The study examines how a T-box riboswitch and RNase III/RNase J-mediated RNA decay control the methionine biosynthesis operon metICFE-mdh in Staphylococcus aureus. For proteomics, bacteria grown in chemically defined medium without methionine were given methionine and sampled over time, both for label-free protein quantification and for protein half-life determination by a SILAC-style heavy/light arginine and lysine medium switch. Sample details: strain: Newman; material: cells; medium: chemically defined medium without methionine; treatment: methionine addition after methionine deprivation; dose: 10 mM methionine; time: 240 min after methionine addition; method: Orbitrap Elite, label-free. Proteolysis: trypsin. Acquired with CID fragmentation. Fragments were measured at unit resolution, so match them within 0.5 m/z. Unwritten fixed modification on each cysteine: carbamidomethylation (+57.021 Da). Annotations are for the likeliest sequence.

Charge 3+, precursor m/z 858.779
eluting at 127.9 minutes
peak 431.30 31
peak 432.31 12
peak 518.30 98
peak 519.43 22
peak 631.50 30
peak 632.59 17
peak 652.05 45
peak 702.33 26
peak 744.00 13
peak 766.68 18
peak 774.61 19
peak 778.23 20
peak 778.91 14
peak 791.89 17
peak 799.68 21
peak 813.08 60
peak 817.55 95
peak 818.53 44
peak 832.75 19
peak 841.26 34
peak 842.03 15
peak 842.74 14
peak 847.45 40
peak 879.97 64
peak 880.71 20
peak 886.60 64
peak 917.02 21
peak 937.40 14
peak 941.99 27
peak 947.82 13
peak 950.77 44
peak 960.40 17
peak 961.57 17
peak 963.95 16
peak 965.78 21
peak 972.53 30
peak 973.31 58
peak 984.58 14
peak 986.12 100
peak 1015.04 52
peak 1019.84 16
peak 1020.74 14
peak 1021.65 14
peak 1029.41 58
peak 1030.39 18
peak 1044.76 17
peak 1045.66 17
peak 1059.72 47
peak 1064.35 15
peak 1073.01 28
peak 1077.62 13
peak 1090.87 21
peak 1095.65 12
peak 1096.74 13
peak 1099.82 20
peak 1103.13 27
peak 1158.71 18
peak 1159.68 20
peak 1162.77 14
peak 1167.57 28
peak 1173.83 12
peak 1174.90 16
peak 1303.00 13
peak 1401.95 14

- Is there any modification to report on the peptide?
  Nope.

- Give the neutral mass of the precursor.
  (m/z − 1.00728) × 3 = 2573.315 Da.

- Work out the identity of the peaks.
  431.30 y4, 518.30 y5, 631.50 y6, 702.33 y7, 817.55 y8, 1044.76 y10, 1173.83 y11, 1174.90 y21^2, 774.61 b6, 960.40 b8, 652.05 b11^2, 1401.95 b12, 937.40 b16^2, 972.53 b17^2, 1029.41 b18^2, 432.31 y4+i, 519.43 y5+i, 632.59 y6+i, 818.53 y8+i

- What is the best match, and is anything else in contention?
  LIQQYQSVENVVENIDALSAGQR, probability 0.99

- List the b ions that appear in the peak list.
  b6, b8, b11, b12, b16, b17 and b18.

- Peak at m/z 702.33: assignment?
  The ion observed at m/z 702.33 is y7. It represents the last 7 residues (ALSAGQR), charge 1+.

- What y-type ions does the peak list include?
  y4, y5, y6, y7, y8, y10, y11 and y21.